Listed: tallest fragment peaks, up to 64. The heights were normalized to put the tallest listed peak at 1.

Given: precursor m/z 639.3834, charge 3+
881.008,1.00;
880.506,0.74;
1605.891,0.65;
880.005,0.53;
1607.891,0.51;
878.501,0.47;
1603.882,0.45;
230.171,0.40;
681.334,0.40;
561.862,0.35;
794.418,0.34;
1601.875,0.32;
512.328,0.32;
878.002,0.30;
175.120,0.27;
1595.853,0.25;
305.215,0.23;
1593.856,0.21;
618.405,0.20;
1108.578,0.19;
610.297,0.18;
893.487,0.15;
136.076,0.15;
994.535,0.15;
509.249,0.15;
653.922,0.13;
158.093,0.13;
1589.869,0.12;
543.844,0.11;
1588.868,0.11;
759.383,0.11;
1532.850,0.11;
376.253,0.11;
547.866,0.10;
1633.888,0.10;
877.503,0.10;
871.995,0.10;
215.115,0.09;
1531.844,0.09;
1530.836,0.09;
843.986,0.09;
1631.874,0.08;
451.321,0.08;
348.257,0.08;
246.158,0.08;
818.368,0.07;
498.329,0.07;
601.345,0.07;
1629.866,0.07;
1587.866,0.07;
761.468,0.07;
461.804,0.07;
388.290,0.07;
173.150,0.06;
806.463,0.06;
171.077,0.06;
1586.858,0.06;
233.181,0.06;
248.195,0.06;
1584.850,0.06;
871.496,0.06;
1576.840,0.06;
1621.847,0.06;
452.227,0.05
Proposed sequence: (tmtpro)-AK(tmtpro)NTVIATGGYGR
Chance of being right: 99%
Calculated monoisotopic mass: 1915.1136 Da; Mass error: +7.7 ppm; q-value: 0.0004; Source protein: Succinate dehydrogenase [ubiquinone] flavoprotein subunit, mitochondrial (Sdha, Q8K2B3); Protein's organism: Mus musculus
Assignments: y7 (681.334), b5²⁺ (561.862), y8 (794.418), b4²⁺ (512.328), y1 (175.120), whole tag (305.215), b6²⁺ (618.405), y11 (1108.578), y6 (610.297), y9 (893.487), imm. Y (136.076), y10 (994.535), y5 (509.249), b7²⁺ (653.922), y1-NH3 (158.093), b1 (376.253), y2-NH3 (215.115), a1 (348.257), b10²⁺ (761.468), b3²⁺ (461.804), y4 (452.227)

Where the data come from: The sample material stems from Mus musculus. Protein digestion was performed with trypsin. The peptide ions were fragmented by HCD; the mass spectrometer was Orbitrap Exploris 480.